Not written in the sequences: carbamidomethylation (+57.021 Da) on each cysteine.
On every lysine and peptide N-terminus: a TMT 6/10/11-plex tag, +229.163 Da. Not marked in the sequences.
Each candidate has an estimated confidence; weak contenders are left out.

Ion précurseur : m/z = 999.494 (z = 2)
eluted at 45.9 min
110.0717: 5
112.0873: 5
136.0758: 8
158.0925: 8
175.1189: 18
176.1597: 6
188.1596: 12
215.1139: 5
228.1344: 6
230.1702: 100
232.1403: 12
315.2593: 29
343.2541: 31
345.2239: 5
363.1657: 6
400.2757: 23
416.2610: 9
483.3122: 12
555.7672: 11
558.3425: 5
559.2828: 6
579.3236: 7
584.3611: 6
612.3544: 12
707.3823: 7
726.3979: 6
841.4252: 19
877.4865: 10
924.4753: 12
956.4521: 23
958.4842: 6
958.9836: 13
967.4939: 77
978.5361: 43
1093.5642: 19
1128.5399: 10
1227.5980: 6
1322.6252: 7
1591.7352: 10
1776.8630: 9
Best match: LGM[Oxidation]ENDDTAVQYAIGR, 99%
Modifications: oxidation on M3; Chemical formula: C81[13C]4H137N22[15N]O30S; Share of listed intensity explained: 85%; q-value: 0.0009; From protein: Cleavage stimulation factor subunit 1 (Cstf1, Q99LC2); Location: 56-71; Taxon: Mus musculus
Peak identities: 175.12 [y1], 232.14 [y2], 345.22 [y3], 416.26 [y4], 579.32 [y5], 707.38 [y6], 877.49 [y8], 978.54 [y9], 1093.56 [y10], 1322.63 [y12], 343.25 [b1], 400.28 [b2], 158.09 [y1-NH3], 215.11 [y2-NH3], 1591.74 [y15-CH4SO], 483.31 [b3-CH4SO], 612.35 [b4-CH4SO], 726.40 [b5-CH4SO], 841.43 [b6-CH4SO], 956.45 [b7-CH4SO], 1128.54 [b9-CH4SO], 1227.60 [b10-CH4SO], 315.26 [a1], 967.49 [parent-CH4SO++], 363.17 [internal QYA], 112.09 [Imm-R-NH3], 136.08 [Imm-Y], 230.17 [whole tag]

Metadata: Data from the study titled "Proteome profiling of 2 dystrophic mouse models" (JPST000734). Sample origin: Mus musculus. Conditions of this sample: strain: C57BL/6 background; material: tibialis anterior muscle; health: mixed: healthy and Duchenne muscular dystrophy models; time: 16 weeks of age; multiplexed genotypes: wild type, mdx, mdx52 (3 mice each); fraction: IEF fraction 14. The protease used was trypsin. The instrument in this experiment was Q Exactive; ions were fragmented by HCD.